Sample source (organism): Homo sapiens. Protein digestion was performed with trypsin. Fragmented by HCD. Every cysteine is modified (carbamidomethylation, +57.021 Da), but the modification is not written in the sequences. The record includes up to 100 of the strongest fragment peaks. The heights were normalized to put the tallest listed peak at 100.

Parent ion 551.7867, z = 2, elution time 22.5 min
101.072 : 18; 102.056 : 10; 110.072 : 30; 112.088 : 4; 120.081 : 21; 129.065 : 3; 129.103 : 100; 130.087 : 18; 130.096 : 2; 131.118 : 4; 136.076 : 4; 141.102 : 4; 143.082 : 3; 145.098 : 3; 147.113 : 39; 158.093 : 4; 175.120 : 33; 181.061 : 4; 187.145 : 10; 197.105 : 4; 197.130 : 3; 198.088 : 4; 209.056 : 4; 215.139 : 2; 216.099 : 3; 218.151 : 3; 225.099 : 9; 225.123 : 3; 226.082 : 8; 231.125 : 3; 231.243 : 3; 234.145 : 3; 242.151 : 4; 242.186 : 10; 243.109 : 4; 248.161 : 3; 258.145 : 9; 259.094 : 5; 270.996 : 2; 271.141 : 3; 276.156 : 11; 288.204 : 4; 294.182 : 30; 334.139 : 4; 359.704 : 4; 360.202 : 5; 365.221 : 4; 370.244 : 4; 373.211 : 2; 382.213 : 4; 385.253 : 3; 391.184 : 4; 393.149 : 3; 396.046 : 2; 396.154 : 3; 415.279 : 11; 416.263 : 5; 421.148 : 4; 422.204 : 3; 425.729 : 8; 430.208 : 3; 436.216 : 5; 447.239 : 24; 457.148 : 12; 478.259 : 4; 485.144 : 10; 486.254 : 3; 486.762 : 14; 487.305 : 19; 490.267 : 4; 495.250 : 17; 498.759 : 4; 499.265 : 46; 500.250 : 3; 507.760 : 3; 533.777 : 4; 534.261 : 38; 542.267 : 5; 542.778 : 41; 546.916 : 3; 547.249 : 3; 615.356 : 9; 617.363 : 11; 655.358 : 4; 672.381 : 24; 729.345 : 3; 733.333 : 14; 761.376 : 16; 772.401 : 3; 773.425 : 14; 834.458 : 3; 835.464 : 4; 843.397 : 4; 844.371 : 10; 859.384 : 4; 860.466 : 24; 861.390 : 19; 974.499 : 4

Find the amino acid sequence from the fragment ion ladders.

The neutral mass calculated from the precursor m/z 551.7867 and charge 2+ is 1101.559 Da.

Beginning at water plus a proton (19.018), read the y ions from the C-terminus:
y1 175.120: +156.102 = R
y2 288.204: +113.084 = L/I
y3 416.263: +128.059 = Q
y4 487.305: +71.042 = A
y5 615.356: +128.051 = Q
y6 672.381: +57.025 = G
y7 773.425: +101.044 = T
y8 860.466: +87.041 = S
y9 974.499: +114.033 = N
The whole peptide (MH+) lies 128.07 above the last y ion, matching Q

It matches QNSTGQAQIR, which is 1101.553 Da by calculation. The mass differences alone cannot distinguish L from I.

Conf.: very high, 99%
Fragment annotation: a1 101.072; imm(R-NH3) 112.088; y1-NH3 158.093; y1 175.120; b2-H2O 225.099; b2-NH3 226.082; b2 243.109; y2 288.204; y3 416.263; y4 487.305; prec-H2O^2+ 542.778; y5 615.356; y6-NH3 655.358; y6 672.381; y7 773.425; y8 860.466; y9 974.499